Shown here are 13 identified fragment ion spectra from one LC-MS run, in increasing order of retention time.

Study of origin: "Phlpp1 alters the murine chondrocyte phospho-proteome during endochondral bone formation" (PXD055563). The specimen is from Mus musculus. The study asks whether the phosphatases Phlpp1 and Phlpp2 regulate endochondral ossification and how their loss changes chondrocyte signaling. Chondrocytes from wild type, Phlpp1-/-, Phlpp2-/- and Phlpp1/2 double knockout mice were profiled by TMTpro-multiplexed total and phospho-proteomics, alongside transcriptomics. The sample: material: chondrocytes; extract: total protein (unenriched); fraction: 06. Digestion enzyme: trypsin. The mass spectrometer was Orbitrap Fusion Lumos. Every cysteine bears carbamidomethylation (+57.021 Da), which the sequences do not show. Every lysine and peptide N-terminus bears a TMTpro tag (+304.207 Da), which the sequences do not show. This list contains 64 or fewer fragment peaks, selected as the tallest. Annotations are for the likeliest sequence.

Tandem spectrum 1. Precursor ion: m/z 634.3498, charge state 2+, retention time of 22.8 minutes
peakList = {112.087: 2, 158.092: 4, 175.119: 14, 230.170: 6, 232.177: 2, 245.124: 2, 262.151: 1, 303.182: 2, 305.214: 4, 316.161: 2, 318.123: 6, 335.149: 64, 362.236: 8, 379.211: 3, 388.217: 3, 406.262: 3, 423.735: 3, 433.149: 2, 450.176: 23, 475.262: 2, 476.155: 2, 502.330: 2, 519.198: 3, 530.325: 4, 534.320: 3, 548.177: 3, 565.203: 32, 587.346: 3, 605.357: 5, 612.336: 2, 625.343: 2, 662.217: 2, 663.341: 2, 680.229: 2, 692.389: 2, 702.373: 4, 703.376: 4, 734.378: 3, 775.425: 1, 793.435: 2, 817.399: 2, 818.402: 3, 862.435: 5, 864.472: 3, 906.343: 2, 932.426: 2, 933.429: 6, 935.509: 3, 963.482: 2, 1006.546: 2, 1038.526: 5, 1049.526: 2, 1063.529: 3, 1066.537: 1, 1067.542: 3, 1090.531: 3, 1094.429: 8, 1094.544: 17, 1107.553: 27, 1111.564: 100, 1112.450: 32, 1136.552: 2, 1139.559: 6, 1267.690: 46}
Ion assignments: {"y(1) +R": 175.119, "y(2) +S": 262.151, "y(5) +AAA": 475.262, "y(7) +ST": 663.341, "y(8) +A": 734.378, "y(9) +Q": 862.435, "b(1) +T": 406.262, "b(2) +Q": 534.320, "b(3) +A": 605.357, "b(4) +S": 692.389, "b(5) +T": 793.435, "b(6) +A": 864.472, "b(7) +A": 935.509, "b(8) +A": 1006.546, "y(1)-NH3": 158.092, "y(2)-NH3": 245.124, "y(3)-NH3": 316.161, "b(3)-H2O": 587.346, "b(5)-H2O": 775.425, "precursor-H2O(2+)": 625.343, "precursor": 1267.690, "R-NH3 immonium": 112.087, "cleaved tag": 305.214}
Suggested sequence: TQASTAAASR - fairly high, 90%
Matched intensity: 22%
Protein: Cytoskeleton-associated protein 2-like (Ckap2l, Q7TS74)
Protein's organism: Mus musculus

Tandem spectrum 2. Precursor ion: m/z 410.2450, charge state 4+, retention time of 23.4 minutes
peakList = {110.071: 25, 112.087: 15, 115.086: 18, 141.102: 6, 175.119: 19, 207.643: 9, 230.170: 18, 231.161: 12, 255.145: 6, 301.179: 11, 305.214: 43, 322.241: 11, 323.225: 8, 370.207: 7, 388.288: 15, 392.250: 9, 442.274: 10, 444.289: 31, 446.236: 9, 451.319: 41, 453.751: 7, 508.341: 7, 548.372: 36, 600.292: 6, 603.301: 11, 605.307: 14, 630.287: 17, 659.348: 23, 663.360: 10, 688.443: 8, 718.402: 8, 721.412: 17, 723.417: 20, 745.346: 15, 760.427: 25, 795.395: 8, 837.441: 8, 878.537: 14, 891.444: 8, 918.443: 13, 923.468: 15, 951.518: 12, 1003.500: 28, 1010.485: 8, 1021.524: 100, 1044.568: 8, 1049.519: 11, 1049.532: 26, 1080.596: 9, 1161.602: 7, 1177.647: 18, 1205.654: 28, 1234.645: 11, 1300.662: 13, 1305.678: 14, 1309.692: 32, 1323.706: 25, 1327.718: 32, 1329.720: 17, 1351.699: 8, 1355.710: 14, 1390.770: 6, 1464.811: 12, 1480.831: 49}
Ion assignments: {"y(1) +K": 451.319, "y(2) +P": 548.372, "y(5) +SSR": 878.537, "y(7) +SD": 1080.596, "y(8) +P": 1177.647, "b(1)(2+) +R": 231.161, "b(4) +PSD": 760.427, "R-NH3 immonium": 112.087, "cleaved tag": 305.214}
Suggested sequence: RPSDSSRPK - fairly high, 90%
Matched intensity: 19%
Protein: SNW domain-containing protein 1 (Snw1, Q9CSN1)
Protein's organism: Mus musculus

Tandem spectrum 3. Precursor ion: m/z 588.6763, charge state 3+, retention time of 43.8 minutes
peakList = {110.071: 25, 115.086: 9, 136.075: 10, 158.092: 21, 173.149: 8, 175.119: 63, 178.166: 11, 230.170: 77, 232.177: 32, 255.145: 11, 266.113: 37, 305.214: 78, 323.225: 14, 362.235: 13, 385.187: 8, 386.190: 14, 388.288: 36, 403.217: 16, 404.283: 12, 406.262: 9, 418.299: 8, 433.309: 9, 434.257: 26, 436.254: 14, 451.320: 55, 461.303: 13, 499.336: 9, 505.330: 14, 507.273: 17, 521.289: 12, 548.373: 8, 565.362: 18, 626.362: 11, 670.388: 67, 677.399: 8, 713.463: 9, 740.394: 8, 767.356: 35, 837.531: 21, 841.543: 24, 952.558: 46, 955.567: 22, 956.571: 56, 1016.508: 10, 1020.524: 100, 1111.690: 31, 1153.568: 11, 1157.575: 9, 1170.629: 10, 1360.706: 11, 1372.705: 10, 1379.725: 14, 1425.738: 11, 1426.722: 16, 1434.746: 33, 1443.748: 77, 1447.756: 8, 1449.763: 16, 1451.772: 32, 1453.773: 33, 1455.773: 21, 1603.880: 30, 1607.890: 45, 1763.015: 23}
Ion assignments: {"y(1) +K": 451.320, "y(2) +N": 565.362, "y(3)(2+) +K": 499.336, "b(1) +E": 434.257, "b(2) +S": 521.289, "b(4) +MD": 767.356, "y(1)-H2O": 433.309, "a(1)": 406.262, "cleaved tag": 305.214}
Suggested sequence: ESMDKNK - fairly high, 90%
Matched intensity: 16%
Protein: Isocitrate dehydrogenase [NAD] subunit alpha, mitochondrial (Idh3a, Q9D6R2)
Protein's organism: Mus musculus

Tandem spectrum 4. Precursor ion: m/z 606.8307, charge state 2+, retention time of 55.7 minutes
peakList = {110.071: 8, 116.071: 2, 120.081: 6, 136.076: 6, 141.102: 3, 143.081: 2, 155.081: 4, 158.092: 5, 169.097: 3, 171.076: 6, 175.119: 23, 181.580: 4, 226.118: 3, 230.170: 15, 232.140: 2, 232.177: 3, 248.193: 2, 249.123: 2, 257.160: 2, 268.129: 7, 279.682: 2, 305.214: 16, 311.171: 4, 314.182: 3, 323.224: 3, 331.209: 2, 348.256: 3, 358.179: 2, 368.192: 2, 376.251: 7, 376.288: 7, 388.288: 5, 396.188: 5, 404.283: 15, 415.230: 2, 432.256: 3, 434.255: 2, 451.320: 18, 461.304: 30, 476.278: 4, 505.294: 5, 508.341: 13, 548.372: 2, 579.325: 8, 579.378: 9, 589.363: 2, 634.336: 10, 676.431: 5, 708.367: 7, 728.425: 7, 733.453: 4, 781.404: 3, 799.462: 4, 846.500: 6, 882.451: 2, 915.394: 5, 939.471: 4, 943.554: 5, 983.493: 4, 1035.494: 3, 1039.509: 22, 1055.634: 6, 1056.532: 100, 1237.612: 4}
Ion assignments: {"y(1) +R": 175.119, "y(3) +GV": 331.209, "y(4) +T": 432.256, "y(5) +F": 579.325, "y(6) +E": 708.367, "b(1) +A": 376.251, "b(2) +E": 505.294, "b(3) +E": 634.336, "b(4) +F": 781.404, "b(5) +T": 882.451, "b(6) +G": 939.471, "y(1)-NH3": 158.092, "y(2)-NH3": 257.160, "y(3)-NH3": 314.182, "y(4)-NH3": 415.230, "a(1)": 348.256, "F immonium": 120.081, "cleaved tag": 305.214}
Suggested sequence: AEEFTGVR - high, 99%
Matched intensity: 23%
Protein: Nucleolar pre-ribosomal-associated protein 1 (Urb1, Q571H0)
Protein's organism: Mus musculus

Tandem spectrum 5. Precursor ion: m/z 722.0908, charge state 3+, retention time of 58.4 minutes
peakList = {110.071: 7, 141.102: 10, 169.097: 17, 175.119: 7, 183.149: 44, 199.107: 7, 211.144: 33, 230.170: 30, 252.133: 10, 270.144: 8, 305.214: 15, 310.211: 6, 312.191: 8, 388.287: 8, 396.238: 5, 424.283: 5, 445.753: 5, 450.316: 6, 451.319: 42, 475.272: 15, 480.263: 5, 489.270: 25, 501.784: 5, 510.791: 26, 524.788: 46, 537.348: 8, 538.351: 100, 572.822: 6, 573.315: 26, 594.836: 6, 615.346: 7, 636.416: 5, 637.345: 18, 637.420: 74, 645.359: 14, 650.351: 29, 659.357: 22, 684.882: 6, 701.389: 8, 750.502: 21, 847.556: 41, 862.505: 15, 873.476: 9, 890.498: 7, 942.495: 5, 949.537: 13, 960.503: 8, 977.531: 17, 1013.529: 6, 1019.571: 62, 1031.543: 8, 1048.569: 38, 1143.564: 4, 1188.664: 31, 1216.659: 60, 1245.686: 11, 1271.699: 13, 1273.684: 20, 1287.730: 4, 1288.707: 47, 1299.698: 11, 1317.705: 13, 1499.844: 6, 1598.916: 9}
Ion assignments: {"y(1) +K": 451.319, "y(2) +S": 538.351, "y(3) +V": 637.420, "y(4) +L": 750.502, "y(5) +P": 847.556, "y(5)(2+)": 424.283, "b(5)": 890.498, "b(5)(2+)": 445.753, "b(6) +S": 977.531, "b(6)(2+)": 489.270, "b(7) +A": 1048.569, "b(7)(2+)": 524.788, "b(8)(2+) +P": 573.315, "b(9) +A": 1216.659, "b(10) +T": 1317.705, "b(10)(2+)": 659.357, "y(3)-H2O(2+)": 310.211, "b(3)-NH3": 701.389, "b(5)-NH3": 873.476, "b(6)-NH3": 960.503, "b(6)-H2O(2+)": 480.263, "b(7)-NH3": 1031.543, "b(10)-H2O": 1299.698, "b(10)-H2O(2+)": 650.351, "a(5)": 862.505, "a(6)": 949.537, "a(9)": 1188.664, "internal AP-CO": 141.102, "internal AP": 169.097, "internal PL-CO": 183.149, "internal TP": 199.107, "internal PL": 211.144, "internal PAT-H2O": 252.133, "internal PAT": 270.144, "internal TPL": 312.191, "cleaved tag": 305.214}
Suggested sequence: REQTASAPATPLVSK - high, 99%
Matched intensity: 70%
Protein: Cordon-bleu protein-like 1 (Cobll1, Q3UMF0)
Protein's organism: Mus musculus

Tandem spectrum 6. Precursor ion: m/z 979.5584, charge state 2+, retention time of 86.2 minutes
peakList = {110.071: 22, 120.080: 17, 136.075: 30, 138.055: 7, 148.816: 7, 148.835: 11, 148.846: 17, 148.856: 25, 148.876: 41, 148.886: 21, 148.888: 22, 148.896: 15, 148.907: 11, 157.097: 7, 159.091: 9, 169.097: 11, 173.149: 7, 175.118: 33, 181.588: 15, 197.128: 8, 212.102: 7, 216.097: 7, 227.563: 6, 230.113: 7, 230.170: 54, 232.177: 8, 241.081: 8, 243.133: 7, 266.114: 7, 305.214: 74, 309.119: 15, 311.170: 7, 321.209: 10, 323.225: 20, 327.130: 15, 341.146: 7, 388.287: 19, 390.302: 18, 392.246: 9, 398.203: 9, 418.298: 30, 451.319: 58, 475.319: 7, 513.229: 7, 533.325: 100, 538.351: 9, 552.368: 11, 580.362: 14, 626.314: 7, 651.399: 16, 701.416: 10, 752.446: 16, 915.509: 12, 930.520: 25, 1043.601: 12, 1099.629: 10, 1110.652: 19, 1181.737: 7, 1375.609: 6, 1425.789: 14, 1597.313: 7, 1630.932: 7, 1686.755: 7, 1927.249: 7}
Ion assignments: {"y(1) +K": 451.319, "y(2) +E": 580.362, "y(3) +A": 651.399, "y(4) +T": 752.446, "y(5) +Y": 915.509, "y(7) +AL": 1099.629, "y(11)": 1425.789, "b(1) +L": 418.298, "b(2) +D": 533.325, "b(4) +PA": 701.416, "b(7) +TGA": 930.520, "b(8) +L": 1043.601, "a(1)": 390.302, "internal ATG-H2O": 212.102, "internal ATG": 230.113, "internal PATGA": 398.203, "Y immonium": 136.075, "cleaved tag": 305.214}
Suggested sequence: LDPATGALYTAEK - high, 99%
Matched intensity: 43%
Protein: FAT atypical cadherin 1 (Fat1, A0A1L1SQU7)
Protein's organism: Mus musculus

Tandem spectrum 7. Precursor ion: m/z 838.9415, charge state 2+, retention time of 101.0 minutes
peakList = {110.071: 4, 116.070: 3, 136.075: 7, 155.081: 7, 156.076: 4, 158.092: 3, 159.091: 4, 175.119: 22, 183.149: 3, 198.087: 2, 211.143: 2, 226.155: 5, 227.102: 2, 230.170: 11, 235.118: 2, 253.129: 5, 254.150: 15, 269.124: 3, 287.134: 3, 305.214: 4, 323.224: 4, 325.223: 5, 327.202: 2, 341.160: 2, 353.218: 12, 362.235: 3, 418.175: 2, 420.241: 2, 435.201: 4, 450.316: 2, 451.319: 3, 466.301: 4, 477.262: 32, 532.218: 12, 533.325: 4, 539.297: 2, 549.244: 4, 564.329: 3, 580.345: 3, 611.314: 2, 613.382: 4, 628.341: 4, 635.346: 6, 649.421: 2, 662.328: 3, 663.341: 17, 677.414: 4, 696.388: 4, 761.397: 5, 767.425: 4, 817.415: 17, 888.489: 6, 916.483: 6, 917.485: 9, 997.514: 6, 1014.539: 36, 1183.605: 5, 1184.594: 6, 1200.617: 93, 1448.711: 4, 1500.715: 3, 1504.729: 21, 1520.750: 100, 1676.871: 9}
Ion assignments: {"y(1) +R": 175.119, "y(3) +ME": 435.201, "y(4) +N": 549.244, "y(5) +L": 662.328, "y(6) +V": 761.397, "y(8) +GV": 917.485, "y(9) +P": 1014.539, "y(10) +W": 1200.617, "b(1) +G": 362.235, "b(2) +D": 477.262, "b(3) +W": 663.341, "b(5) +PG": 817.415, "b(6) +V": 916.483, "y(1)-NH3": 158.092, "y(2)-NH3": 287.134, "y(3)-NH3": 418.175, "y(4)-NH3": 532.218, "y(9)-NH3": 997.514, "a(3)": 635.346, "a(6)": 888.489, "precursor": 1676.871, "internal PG": 155.081, "internal PGV": 254.150, "internal VLN": 327.202, "internal WPG": 341.160, "internal PGVV": 353.218, "internal PGVVL": 466.301, "internal PGVVLN": 580.345, "W immonium": 159.091, "cleaved tag": 305.214}
Suggested sequence: GDWPGVVLNMER - high, 99%
Matched intensity: 60%
Protein: Prolyl 3-hydroxylase 1 (P3h1, Q3V1T4)
Protein's organism: Mus musculus

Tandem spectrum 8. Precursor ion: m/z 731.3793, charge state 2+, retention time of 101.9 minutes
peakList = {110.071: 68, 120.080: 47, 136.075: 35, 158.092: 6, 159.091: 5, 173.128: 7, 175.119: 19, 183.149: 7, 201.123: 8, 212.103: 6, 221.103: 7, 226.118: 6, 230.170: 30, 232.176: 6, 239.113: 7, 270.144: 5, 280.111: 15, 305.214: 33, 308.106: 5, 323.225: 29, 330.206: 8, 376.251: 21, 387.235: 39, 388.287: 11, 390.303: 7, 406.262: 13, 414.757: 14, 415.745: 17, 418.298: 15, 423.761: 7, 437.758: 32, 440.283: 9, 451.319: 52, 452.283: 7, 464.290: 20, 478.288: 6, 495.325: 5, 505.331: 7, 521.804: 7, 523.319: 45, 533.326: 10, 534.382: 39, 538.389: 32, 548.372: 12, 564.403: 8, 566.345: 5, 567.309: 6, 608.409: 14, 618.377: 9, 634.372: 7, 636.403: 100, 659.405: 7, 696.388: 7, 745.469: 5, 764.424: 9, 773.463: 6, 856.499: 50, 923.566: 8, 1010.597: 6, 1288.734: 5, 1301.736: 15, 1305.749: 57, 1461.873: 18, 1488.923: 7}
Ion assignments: {"b(1) +A": 376.251, "b(2) +F": 523.319, "b(3) +L": 636.403, "b(4) +H": 773.463, "b(4)(2+)": 387.235, "b(5)(2+) +T": 437.758, "b(7)(2+) +VC": 567.309, "b(5)-H2O": 856.499, "b(6)-H2O(2+)": 478.288, "a(2)": 495.325, "a(3)": 608.409, "a(4)": 745.469, "internal TV-CO": 173.128, "internal TV": 201.123, "internal HT-H2O": 221.103, "internal HT": 239.113, "internal CF-CO": 280.111, "internal CF": 308.106, "H immonium": 110.071, "F immonium": 120.080, "Y immonium": 136.075, "cleaved tag": 305.214}
Suggested sequence: AFLHTVCFY - fairly high, 95%
Matched intensity: 49%
Protein: RNA polymerase II subunit A C-terminal domain phosphatase SSU72 (Ssu72, Q9CY97)
Protein's organism: Mus musculus

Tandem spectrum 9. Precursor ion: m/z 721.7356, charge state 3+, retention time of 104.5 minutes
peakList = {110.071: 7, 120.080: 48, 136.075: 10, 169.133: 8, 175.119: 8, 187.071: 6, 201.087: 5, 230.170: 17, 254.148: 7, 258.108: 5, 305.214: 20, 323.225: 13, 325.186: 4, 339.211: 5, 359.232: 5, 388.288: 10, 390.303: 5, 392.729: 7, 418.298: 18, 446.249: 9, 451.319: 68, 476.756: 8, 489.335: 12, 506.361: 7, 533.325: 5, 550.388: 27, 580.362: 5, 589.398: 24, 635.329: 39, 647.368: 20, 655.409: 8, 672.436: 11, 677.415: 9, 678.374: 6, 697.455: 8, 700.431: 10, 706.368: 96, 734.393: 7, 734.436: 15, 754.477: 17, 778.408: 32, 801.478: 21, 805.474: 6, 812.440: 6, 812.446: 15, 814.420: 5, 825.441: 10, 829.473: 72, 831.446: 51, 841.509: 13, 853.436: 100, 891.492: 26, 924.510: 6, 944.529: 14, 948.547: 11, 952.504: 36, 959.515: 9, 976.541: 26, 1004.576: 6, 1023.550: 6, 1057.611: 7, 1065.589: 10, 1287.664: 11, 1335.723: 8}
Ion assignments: {"y(1) +K": 451.319, "y(2) +V": 550.388, "y(3) +F": 697.455, "y(4) +G": 754.477, "y(5) +S": 841.509, "b(4)": 635.329, "b(5) +A": 706.368, "b(6) +F": 853.436, "b(7) +V": 952.504, "b(8) +L": 1065.589, "y(10)-NH3(2+)": 647.368, "a(5)": 678.374, "a(6)": 825.441, "a(7)": 924.510, "internal GE": 187.071, "internal EA": 201.087, "internal GEA": 258.108, "F immonium": 120.080, "cleaved tag": 305.214}
Suggested sequence: SGGEAFVLGEASGFVK - high, 99%
Matched intensity: 48%
Protein: Sorting nexin (Snx18, Q8C788)
Protein's organism: Mus musculus

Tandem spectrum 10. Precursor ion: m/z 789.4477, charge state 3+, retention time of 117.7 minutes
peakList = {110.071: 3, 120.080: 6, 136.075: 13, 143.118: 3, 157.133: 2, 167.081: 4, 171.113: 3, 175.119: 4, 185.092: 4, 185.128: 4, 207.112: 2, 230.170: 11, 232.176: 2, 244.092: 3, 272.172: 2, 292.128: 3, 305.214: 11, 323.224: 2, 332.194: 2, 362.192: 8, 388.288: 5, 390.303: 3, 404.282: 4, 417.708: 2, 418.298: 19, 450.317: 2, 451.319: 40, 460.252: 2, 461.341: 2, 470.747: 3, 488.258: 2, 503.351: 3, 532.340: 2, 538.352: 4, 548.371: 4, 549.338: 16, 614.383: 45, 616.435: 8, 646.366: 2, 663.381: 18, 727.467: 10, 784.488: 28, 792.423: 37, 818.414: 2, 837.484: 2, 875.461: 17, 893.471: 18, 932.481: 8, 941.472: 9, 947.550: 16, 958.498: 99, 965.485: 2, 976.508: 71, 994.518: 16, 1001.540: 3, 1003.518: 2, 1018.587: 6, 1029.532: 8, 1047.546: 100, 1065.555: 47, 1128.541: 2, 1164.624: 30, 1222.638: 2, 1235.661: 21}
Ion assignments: {"y(1) +K": 451.319, "y(2) +Y": 614.383, "y(3) +I": 727.467, "y(4) +G": 784.488, "y(5) +Y": 947.550, "y(6) +A": 1018.587, "b(1) +L": 418.298, "b(2) +M": 549.338, "b(3) +N": 663.381, "b(4) +E": 792.423, "b(5) +T": 893.471, "b(6) +T": 994.518, "b(7) +A": 1065.555, "b(8) +V": 1164.624, "b(9) +A": 1235.661, "b(5)-H2O": 875.461, "b(6)-H2O": 976.508, "b(7)-H2O": 1047.546, "a(1)": 390.303, "internal AV-CO": 143.118, "internal AL-CO": 157.133, "internal AV": 171.113, "internal AL": 185.128, "internal NE": 244.092, "internal AYG": 292.128, "Y immonium": 136.075, "cleaved tag": 305.214}
Suggested sequence: LMNETTAVALAYGIYK - high, 99%
Matched intensity: 72%

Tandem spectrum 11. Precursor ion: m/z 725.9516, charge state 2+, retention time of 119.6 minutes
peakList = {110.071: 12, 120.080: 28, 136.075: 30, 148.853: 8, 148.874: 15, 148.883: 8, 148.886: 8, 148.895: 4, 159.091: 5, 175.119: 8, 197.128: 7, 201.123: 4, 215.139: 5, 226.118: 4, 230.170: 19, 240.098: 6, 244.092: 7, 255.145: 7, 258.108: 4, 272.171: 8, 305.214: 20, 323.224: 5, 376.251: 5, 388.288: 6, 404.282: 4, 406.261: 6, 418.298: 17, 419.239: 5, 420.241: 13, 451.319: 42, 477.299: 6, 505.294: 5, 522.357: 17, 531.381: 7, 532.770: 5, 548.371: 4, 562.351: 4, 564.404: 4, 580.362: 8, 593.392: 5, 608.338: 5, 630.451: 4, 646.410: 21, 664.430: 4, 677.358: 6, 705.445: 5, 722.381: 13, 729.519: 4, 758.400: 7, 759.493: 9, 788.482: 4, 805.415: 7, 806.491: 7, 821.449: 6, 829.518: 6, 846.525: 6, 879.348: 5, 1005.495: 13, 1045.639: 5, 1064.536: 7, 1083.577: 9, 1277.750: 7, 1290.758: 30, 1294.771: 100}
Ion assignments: {"y(1) +R": 175.119, "y(2) +P": 272.171, "y(3) +F": 419.239, "y(9)": 1045.639, "b(1) +T": 406.261, "b(4) +SVI": 705.445, "b(5) +T": 806.491, "y(2)-NH3": 255.145, "b(5)-H2O": 788.482, "F immonium": 120.080, "cleaved tag": 305.214}
Suggested sequence: TSVITLLFPR - fairly high, 90%
Matched intensity: 15%
Protein: Sodium-coupled neutral amino acid transporter 4 (Slc38a4, Q8R1S9)
Protein's organism: Mus musculus
Likely also present: TAMNVNEIFM[Oxidation]AIAK [z=3] - y(1) 451.319, b(2) 477.299, y(2) 522.357, b(3) 608.338, b(4) 722.381, b(5) 821.449, b(7) 1064.536

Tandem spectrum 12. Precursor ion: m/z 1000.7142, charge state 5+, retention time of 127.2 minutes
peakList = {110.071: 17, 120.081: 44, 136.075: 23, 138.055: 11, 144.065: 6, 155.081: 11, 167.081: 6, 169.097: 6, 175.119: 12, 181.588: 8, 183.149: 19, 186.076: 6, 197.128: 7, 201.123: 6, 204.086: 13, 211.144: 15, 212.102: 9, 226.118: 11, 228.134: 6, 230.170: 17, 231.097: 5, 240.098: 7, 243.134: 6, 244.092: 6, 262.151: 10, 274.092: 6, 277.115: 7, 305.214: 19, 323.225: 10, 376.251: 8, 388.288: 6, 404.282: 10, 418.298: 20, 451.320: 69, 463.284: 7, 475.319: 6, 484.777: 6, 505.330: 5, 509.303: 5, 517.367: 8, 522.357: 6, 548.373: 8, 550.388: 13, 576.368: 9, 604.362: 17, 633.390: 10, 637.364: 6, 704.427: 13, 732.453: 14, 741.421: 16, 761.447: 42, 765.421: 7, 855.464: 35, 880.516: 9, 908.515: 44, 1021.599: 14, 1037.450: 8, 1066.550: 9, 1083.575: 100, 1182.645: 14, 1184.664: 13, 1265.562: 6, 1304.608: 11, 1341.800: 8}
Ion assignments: {"y(1) +K": 451.320, "y(2) +V": 550.388, "b(1) +A": 376.251, "b(2) +S": 463.284, "b(3) +I": 576.368, "b(4) +G": 633.390, "b(5) +A": 704.427, "b(6) +G": 761.447, "b(7) +F": 908.515, "b(8) +I": 1021.599, "b(9) +Y": 1184.664, "a(3)": 548.373, "a(7)": 880.516, "F immonium": 120.081, "Y immonium": 136.075, "cleaved tag": 305.214}
Suggested sequence: ASIGAGFIYPLVGTMSTMPGLPTRPCFYDIDLDTETEQVK - fairly high, 90%
Matched intensity: 38%
Protein: Monofunctional C1-tetrahydrofolate synthase, mitochondrial (Mthfd1l, Q3V3R1)
Protein's organism: Mus musculus

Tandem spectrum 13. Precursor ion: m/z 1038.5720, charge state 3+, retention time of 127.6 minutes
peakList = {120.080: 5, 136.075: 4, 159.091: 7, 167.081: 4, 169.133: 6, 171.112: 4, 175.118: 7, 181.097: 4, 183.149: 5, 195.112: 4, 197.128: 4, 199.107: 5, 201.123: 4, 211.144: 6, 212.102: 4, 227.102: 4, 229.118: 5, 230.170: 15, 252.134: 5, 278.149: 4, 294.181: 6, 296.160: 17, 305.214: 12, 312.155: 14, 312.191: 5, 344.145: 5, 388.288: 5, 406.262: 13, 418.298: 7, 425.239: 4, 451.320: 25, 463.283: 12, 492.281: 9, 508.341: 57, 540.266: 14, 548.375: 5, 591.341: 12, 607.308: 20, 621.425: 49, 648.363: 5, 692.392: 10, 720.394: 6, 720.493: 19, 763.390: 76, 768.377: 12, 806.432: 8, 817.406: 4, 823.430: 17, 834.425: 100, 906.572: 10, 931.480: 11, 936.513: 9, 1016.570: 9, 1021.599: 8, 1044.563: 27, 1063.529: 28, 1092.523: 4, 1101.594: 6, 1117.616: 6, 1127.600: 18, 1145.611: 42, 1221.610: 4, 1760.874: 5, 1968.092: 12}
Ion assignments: {"y(1) +K": 451.320, "y(2) +G": 508.341, "y(3) +L": 621.425, "y(4) +V": 720.493, "y(5) +W": 906.572, "y(6) +D": 1021.599, "b(1) +T": 406.262, "b(2) +G": 463.283, "b(3) +Q": 591.341, "b(4) +G": 648.363, "b(5) +D": 763.390, "b(6) +A": 834.425, "b(7) +P": 931.480, "b(8) +L": 1044.563, "b(9) +T": 1145.611, "b(6)-NH3": 817.406, "b(9)-H2O": 1127.600, "a(6)": 806.432, "a(8)": 1016.570, "a(9)": 1117.616, "internal PV-CO": 169.133, "internal LG": 171.112, "internal TP-H2O": 181.097, "internal PL-CO": 183.149, "internal PP": 195.112, "internal PV": 197.128, "internal TP": 199.107, "internal DL-CO": 201.123, "internal PL": 211.144, "internal DL": 229.118, "internal TPP-H2O": 278.149, "internal PLT-H2O": 294.181, "internal TPP": 296.160, "internal PVD": 312.155, "internal PLT": 312.191, "internal DLD": 344.145, "internal PVDL": 425.239, "internal PPTPV": 492.281, "internal PVDLD": 540.266, "internal PPTPVD": 607.308, "W immonium": 159.091, "cleaved tag": 305.214}
Suggested sequence: TGQGDAPLTPPTPVDLDLDWVLGK - high, 99%
Matched intensity: 79%
Protein: Phosphoribosylformylglycinamidine synthase (Pfas, Q5SUR0)
Protein's organism: Mus musculus